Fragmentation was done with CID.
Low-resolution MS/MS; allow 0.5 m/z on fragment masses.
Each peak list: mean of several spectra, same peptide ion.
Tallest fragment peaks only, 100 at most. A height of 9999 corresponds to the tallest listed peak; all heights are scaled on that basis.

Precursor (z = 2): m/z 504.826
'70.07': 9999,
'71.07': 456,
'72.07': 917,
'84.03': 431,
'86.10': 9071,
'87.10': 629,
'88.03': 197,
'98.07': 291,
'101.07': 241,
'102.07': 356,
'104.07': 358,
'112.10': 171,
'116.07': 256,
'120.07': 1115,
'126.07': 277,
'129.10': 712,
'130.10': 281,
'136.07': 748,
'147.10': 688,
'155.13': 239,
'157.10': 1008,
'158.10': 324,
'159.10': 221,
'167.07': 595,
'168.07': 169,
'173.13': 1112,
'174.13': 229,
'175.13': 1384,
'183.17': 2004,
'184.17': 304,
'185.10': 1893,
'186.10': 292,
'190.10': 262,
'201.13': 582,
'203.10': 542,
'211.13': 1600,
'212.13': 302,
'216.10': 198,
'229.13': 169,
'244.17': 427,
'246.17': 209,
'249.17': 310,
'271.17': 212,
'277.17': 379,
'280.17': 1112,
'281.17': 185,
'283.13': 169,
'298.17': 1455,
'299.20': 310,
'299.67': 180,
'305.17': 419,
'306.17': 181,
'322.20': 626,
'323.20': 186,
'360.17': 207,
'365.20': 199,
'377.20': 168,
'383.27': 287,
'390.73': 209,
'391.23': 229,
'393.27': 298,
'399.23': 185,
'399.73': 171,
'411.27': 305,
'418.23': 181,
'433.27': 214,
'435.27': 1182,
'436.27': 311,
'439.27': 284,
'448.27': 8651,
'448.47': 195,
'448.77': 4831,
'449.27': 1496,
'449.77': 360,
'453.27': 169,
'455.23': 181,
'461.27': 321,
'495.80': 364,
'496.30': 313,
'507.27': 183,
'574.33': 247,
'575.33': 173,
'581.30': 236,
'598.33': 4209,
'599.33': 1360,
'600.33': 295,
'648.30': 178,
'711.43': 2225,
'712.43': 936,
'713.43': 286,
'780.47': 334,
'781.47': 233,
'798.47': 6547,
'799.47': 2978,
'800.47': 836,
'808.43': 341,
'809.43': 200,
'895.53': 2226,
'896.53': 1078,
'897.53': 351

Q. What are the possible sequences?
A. IPSLQPLLK
Posterior probability: 0.99

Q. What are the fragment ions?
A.
y1 +K: 147.10
y5: 598.33
y6 +L: 711.43
y7 +S: 798.47
y8 +P: 895.53
y8^2: 448.27
b2 +IP: 211.13
b3 +S: 298.17
b4 +L: 411.27
y1-H2O: 129.10
y5-NH3: 581.30
y7-H2O: 780.47
b3-H2O: 280.17
b4-H2O: 393.27
a2: 183.17
a4: 383.27
imm P: 70.07
y5 iso1: 599.33
y6 iso1: 712.43
y7 iso1: 799.47
y8 iso1: 896.53